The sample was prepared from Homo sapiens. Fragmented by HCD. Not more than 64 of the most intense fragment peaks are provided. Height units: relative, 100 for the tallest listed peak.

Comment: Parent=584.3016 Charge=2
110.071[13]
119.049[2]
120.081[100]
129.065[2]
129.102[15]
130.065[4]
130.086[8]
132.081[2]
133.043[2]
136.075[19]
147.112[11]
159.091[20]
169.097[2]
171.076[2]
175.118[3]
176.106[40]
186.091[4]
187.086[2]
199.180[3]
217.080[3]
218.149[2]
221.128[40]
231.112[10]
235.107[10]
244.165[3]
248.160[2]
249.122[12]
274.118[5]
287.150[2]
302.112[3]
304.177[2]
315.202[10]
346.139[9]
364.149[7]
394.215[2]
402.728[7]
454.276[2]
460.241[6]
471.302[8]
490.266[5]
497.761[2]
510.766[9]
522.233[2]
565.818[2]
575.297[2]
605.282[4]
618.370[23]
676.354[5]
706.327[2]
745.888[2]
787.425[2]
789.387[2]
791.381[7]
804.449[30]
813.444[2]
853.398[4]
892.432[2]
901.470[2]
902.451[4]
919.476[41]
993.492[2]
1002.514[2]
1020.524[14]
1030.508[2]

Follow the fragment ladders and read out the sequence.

The precursor's neutral mass is 1166.589 Da, given m/z 584.3016 and charge 2+.

Stepping through the y ions from the C-terminus, beginning from water plus a proton (19.018):
y1 147.112: +128.094 = K
y2 218.149: +71.037 = A
y3 315.202: +97.053 = P
y4 471.302: +156.100 = R
y5 618.370: +147.068 = F
y6 804.449: +186.079 = W
y7 919.476: +115.027 = D
y8 1020.524: +101.048 = T
The last y ion falls 147.07 short of MH+, which corresponds to F

For the b series, read from the N-terminus and start from a proton (1.007):
b2 249.122: +248.115 = a gap that could be F + T
b3 364.149: +115.027 = D
b 853.398: +489.249 = a gap of unknown composition
Gap from the last b ion to MH+ - H2O: 296.19 = a gap of unknown composition

The peptide in the match is FTDWFRPAK, at 1166.587 Da by calculation.

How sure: 0.99
Ions assigned: 120.081 [F immonium], 129.102 [y1-H2O], 130.086 [y1-NH3], 147.112 [y1], 159.091 [W immonium], 169.097 [PA internal], 217.080 [TD internal], 218.149 [y2], 221.128 [a2], 231.112 [b2-H2O], 249.122 [b2], 274.118 [DW-CO internal], 302.112 [DW internal], 304.177 [FR internal], 315.202 [y3], 346.139 [b3-H2O], 364.149 [b3], 394.215 [y6-NH3^2], 402.728 [y6^2], 454.276 [y4-NH3], 460.241 [y7^2], 471.302 [y4], 510.766 [y8^2], 575.297 [parent-H2O^2], 605.282 [DWFR internal], 618.370 [y5], 787.425 [y6-NH3], 804.449 [y6], 853.398 [b6], 901.470 [y7-H2O], 902.451 [y7-NH3], 919.476 [y7], 1002.514 [y8-H2O], 1020.524 [y8]